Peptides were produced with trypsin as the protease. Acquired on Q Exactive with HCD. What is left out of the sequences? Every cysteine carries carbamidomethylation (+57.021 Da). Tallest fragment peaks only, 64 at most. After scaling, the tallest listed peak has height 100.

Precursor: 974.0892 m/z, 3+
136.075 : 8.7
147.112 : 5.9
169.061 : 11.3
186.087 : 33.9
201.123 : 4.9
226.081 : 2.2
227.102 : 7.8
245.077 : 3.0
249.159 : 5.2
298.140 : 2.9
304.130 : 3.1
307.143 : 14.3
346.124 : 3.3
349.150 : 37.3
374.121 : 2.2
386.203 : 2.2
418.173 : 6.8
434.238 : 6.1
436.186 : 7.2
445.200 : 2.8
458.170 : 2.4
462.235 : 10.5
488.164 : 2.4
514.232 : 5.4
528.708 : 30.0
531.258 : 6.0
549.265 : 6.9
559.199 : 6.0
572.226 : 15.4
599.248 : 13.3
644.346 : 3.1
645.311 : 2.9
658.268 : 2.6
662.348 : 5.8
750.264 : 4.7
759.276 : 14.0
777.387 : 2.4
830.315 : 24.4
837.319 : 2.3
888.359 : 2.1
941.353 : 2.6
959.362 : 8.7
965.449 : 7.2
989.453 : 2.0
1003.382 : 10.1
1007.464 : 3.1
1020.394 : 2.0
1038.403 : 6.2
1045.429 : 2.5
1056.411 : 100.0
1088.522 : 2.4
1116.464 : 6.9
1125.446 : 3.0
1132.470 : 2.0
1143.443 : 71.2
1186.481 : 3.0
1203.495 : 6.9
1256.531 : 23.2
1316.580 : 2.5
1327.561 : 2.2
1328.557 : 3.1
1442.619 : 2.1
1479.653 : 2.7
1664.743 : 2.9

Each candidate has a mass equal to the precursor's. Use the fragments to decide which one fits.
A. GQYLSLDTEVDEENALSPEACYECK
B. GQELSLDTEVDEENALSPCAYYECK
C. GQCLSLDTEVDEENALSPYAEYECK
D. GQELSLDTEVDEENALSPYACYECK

GQYLSLDTEVDEENALSPEACYECK, labeled A.

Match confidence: 99%
What each peak is: 1056.411 (y8+); 1143.443 (y9+); 349.150 (b3+); 186.087 (b2+); 528.708 (y8++); 830.315 (y6+); 1256.531 (y10+); 572.226 (y9++); 307.143 (y2+); 759.276 (y5+); 599.248 (y4+); 169.061 (b2-NH3+); 462.235 (b4+); 136.075 (Y immonium); 959.362 (y7+); 227.102 (internal PE); 436.186 (y3+); 549.265 (b5+); 418.173 (y3-H2O+); 1038.403 (y8-H2O+); 434.238 (a4+); 531.258 (b5-H2O+); 147.112 (y1+); 662.348 (b6+); 201.123 (internal LS); 346.124 (internal DTE); 1328.557 (y11+ M+1); 644.346 (b6-H2O+); 1007.464 (b9+); 1186.481 (y20++); 245.077 (internal DE); 1125.446 (y9-H2O+); 1664.743 (b15+); 298.140 (internal PEA); 1479.653 (b13+); 941.353 (y7-H2O+); 458.170 (internal PEAC); 488.164 (internal DEEN); 1088.522 (b10-H2O+); 374.121 (internal DEE); 386.203 (internal NALS); 1327.561 (y11+); 989.453 (b9-H2O+)